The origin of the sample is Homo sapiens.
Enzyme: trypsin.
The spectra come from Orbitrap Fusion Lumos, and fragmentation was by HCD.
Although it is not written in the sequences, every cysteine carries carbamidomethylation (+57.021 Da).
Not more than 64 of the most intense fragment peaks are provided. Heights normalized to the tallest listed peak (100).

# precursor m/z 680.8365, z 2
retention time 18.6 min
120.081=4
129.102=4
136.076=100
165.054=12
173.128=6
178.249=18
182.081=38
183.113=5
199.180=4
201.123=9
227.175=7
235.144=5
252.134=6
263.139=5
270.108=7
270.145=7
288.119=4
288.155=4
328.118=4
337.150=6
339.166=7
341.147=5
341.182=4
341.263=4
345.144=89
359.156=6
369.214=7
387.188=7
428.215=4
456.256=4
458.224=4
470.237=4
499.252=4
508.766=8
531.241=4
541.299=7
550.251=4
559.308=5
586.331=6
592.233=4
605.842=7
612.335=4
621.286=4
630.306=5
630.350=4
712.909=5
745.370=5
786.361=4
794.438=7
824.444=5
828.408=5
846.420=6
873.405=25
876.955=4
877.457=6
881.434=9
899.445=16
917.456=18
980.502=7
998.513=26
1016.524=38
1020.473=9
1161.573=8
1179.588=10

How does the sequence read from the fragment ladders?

The precursor appears at m/z 680.8365 with charge 2+; its neutral mass is 1359.658 Da.

Reading from the C-terminal end, the y series starts at water plus a proton (19.018):
y1 182.081: +163.063 = Y
y2 345.144: +163.063 = Y
y(n) 873.405: +528.261 = residues not identified by this step
Last y ion to MH+: 487.26 = residues not identified by this step

b ions, from the N-terminus, starting at a proton (1.007):
b2 201.123: +200.116 = tentatively L/I + S, or T + V, order unknown
b3 288.155: +87.032 = S
b(n) 559.308: +271.153 = residues not identified by this step
b(n) 630.350: +71.042 = A
b(n) 745.370: +115.020 = D
b(n) 846.420: +101.050 = T
b(n) 917.456: +71.036 = A
b(n) 1016.524: +99.068 = V
b(n) 1179.588: +163.064 = Y
Going from the last b ion to the whole peptide (MH+ minus water): 163.07 = Y

Across the two ladders, b 288.155 to the complement of y 873.405: 200.11 = tentatively L/I + S, or T + V, order unknown
Across the two ladders, b 559.308 to the complement of y 873.405: 71.04 = A

These steps get as far as (200.116 Da)S(200.11 Da)AADTAVYY, leaving the gaps open.

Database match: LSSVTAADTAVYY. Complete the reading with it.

Gap 200.116 -> LS (200.116)
Gap 200.11 -> VT (200.116)
Calculated mass 1359.656 Da; observed 1359.658 Da.

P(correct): 0.99
Labelled peaks: 136.08 [imm(Y)]; 173.13 [a2]; 182.08 [y1]; 183.11 [b2-H2O]; 201.12 [b2]; 235.14 [int. VY-CO]; 263.14 [int. VY]; 270.11 [int. ADT-H2O]; 270.15 [b3-H2O]; 288.12 [int. ADT]; 288.16 [b3]; 345.14 [y2]; 359.16 [int. TAAD]; 369.21 [b4-H2O]; 387.19 [int. DTAV]; 541.30 [b6-H2O]; 559.31 [b6]; 612.34 [b7-H2O]; 630.35 [b7]; 745.37 [b8]; 828.41 [b9-H2O]; 846.42 [b9]; 873.41 [y8]; 899.45 [b10-H2O]; 917.46 [b10]; 998.51 [b11-H2O]; 1016.52 [b11]; 1161.57 [b12-H2O]; 1179.59 [b12]